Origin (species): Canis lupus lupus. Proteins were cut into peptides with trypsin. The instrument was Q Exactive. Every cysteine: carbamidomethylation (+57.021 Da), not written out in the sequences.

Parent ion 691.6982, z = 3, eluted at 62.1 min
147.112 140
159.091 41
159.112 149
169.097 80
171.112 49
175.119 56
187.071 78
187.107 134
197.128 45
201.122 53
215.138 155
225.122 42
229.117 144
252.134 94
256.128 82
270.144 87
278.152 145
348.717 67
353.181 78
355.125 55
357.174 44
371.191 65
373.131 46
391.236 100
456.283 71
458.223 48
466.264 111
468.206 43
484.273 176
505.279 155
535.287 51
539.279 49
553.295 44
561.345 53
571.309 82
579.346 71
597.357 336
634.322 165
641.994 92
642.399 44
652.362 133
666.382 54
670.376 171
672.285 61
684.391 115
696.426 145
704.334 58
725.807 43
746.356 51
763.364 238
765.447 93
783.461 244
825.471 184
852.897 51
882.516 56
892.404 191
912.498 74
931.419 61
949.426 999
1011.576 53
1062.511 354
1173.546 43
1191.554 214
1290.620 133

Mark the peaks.
147.112 [y1], 278.152 [y2], 391.236 [y3], 505.279 [y4], 634.322 [y5], 763.364 [y6], 892.404 [y7], 949.426 [y8], 1062.511 [y9], 1191.554 [y10], 1290.620 [y11], 187.107 [b2], 670.376 [b7], 783.461 [b8], 1011.576 [b10], 931.419 [y8-H2O], 1173.546 [y10-H2O], 169.097 [b2-H2O], 539.279 [b6-H2O], 652.362 [b7-H2O], 765.447 [b8-H2O], 159.112 [a2], 171.112 [internal LG], 187.071 [internal GE], 197.128 [internal TL-H2O], 201.122 [internal VE-CO], 215.138 [internal TL], 229.117 [internal VE], 252.134 [internal PAT-H2O], 256.128 [internal SPA], 270.144 [internal PAT], 357.174 [internal ENL], 371.191 [internal PATT], 484.273 [internal PATTL], 597.357 [internal PATTLL]

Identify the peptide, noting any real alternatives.
VSPATTLLVELGEEENLMK, 99%

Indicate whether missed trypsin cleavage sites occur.
Zero missed sites.

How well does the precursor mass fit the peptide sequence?
The calculated m/z equals 691.6977; accordingly, the error equals +0.8 ppm.

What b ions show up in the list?
b2, b7, b8 and b10.